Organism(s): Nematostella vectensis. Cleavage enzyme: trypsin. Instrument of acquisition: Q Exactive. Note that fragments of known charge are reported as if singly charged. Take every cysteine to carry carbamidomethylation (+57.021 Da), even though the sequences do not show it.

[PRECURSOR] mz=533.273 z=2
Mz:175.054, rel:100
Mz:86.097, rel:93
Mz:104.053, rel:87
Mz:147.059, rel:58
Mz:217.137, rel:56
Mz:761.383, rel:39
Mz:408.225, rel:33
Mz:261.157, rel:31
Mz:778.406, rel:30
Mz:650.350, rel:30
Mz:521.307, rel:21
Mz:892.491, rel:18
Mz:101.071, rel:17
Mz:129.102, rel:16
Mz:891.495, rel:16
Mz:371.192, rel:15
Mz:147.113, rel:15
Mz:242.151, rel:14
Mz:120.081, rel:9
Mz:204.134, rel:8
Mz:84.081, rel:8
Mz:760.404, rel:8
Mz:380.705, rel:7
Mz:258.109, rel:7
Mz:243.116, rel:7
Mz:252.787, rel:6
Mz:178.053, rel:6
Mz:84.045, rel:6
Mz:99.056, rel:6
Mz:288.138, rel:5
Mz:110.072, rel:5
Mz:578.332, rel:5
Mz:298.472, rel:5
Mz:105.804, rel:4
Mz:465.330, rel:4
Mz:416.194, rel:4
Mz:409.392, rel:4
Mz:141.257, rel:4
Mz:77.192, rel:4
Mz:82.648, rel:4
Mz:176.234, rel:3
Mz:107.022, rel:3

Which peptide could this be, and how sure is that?
[+43.0058]-MLQELFGGK (strong, 90%)

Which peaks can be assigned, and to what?
84.045 imm. E-H2O
84.081 imm. K-NH3
86.097 imm. L/I
101.071 imm. Q
104.053 imm. M
120.081 imm. F
129.102 y1-H2O
147.059 a1
147.113 y1
175.054 b1
204.134 y2
242.151 internal LQ
258.109 internal QE
261.157 y3
288.138 b2
371.192 internal LQE
380.705 y7-H2O++
408.225 y4
416.194 b3
521.307 y5
650.350 y6
760.404 y7-H2O
761.383 y7-NH3
778.406 y7
891.495 y8
892.491 y8 13C

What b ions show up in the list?
b1, b2 and b3.